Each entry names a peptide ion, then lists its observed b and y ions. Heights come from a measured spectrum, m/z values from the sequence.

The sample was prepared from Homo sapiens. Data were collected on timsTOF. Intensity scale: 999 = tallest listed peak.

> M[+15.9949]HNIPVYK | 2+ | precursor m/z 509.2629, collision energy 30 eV
285.10	993	b2+
310.18	465	y2+
399.14	484	b3+
409.24	447	y3+
506.30	999	y4+
512.23	527	b4+
609.28	236	b5+
619.38	906	y5+
708.35	583	b6+
733.42	608	y6+
870.48	372	y7+
871.41	639	b7+

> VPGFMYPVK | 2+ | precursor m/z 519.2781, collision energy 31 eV
343.23	590	y3+
506.30	339	y4+
637.34	650	y5+
695.32	49	b6+
784.41	999	y6+
792.37	519	b7+
841.43	431	y7+
891.44	371	b8+
938.48	344	y8+

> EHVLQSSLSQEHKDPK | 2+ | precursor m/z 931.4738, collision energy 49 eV
267.11	374	b2+
359.19	380	y3+
366.18	451	b3+
479.26	361	b4+
487.29	999	y4+
624.35	239	y5+
694.35	251	b6+
781.38	599	b7+
881.45	387	y7+
894.47	342	b8+
1168.60	329	y10+
1255.63	464	y11+
1503.76	354	b13+

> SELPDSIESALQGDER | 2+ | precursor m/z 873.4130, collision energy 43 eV
217.08	520	b2+
304.16	818	y2+
330.17	875	b3+
476.21	677	y4+
542.25	636	b5+
604.27	892	y5+
629.28	528	b6+
717.35	471	y6+
742.36	933	b7+
788.39	619	y7+
871.40	157	b8+
875.42	999	y8+
1004.46	561	y9+
1029.47	272	b10+
1117.55	652	y10+
1142.56	215	b11+
1204.58	272	y11+
1319.61	330	y12+
1416.66	479	y13+

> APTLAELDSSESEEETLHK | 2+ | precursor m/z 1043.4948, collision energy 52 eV
383.23	565	b4+
454.27	999	b5+
583.31	984	b6+
627.35	637	y5+
811.42	796	b8+
898.45	666	b9+
1101.51	869	y9+
1275.57	130	y11+
1390.60	825	y12+

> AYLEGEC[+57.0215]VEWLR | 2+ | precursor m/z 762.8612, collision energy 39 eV
235.11	575	b2+
288.20	150	y2+
348.19	547	b3+
474.28	274	y3+
477.23	486	b4+
534.26	383	b5+
603.32	568	y4+
663.30	322	b6+
702.39	732	y5+
823.33	363	b7+
862.42	999	y6+
991.47	500	y7+
1048.49	390	y8+
1177.53	445	y9+
1290.61	376	y10+

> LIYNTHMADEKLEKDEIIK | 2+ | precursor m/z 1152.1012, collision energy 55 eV
617.35	726	y5+
874.49	558	y7+
944.47	999	b8+
987.57	934	y8+
1430.77	130	y12+

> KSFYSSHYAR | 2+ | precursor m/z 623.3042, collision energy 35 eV
216.13	189	b2+
246.16	585	y2+
409.22	585	y3+
526.27	219	b4+
546.28	165	y4+
633.31	491	y5+
700.33	620	b6+
720.34	999	y6+
837.39	284	b7+
883.41	278	y7+
1030.47	290	y8+
1071.49	254	b9+
1117.51	438	y9+

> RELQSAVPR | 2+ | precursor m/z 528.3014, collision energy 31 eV
371.24	192	y3+
527.29	237	b4+
529.31	999	y5+
657.37	470	y6+
685.36	240	b6+
770.45	240	y7+
784.43	184	b7+
881.48	357	b8+
899.49	101	y8+

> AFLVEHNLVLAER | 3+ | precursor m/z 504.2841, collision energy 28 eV
375.20	278	y3+
476.27	278	y8++
488.28	358	y4+
540.79	495	y9++
587.35	448	y5+
590.33	269	y10++
646.87	999	y11++
697.37	410	b6+
700.44	160	y6+
811.41	396	b7+
814.48	353	y7+
951.54	141	y8+
1080.58	198	y9+